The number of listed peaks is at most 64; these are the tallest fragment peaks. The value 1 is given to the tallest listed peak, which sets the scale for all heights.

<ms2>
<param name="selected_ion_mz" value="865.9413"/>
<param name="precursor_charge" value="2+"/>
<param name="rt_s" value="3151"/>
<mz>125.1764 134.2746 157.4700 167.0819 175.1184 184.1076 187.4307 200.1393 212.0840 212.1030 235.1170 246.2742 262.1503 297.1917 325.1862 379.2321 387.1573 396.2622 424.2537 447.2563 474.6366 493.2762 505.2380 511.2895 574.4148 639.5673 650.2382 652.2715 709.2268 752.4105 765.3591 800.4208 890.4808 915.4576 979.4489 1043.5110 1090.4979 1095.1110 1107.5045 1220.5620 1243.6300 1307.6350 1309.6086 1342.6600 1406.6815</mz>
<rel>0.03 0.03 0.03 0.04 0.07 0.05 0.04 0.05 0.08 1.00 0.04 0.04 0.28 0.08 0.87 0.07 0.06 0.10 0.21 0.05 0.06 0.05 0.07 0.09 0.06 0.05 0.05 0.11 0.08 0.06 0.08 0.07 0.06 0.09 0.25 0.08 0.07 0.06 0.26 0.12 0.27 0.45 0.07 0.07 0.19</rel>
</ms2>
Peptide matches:
1. PNIVSLQDVLM[Oxidation]QDSR (0.99)
Mods: oxidation on M11 | Molecular formula: C72H123N21O26S | Calculated monoisotopic mass: 1729.8669 Da | Mass error: +0.7 ppm | Backbone bonds with an ion: 11 of 14 | Organism: Homo sapiens | Precursor neutral mass: 1729.868 Da | Stretches of unproven order: P1-N2, D8-V9, Q12-D13
Assignments: 175.1184 [y1]; 184.1076 [a2]; 212.1030 [b2]; 262.1503 [y2]; 297.1917 [a3]; 325.1862 [b3]; 396.2622 [a4]; 424.2537 [b4]; 493.2762 [b5-H2O]; 505.2380 [y4]; 511.2895 [b5]; 652.2715 [y5]; 765.3591 [y6]; 800.4208 [y7-CH4SO]; 979.4489 [y8]; 1043.5110 [y9-CH4SO]; 1107.5045 [y9]; 1243.6300 [y11-CH4SO]; 1307.6350 [y11]; 1406.6815 [y12]

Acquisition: The sample was sourced from Homo sapiens. The technique used to fragment the peptides was HCD.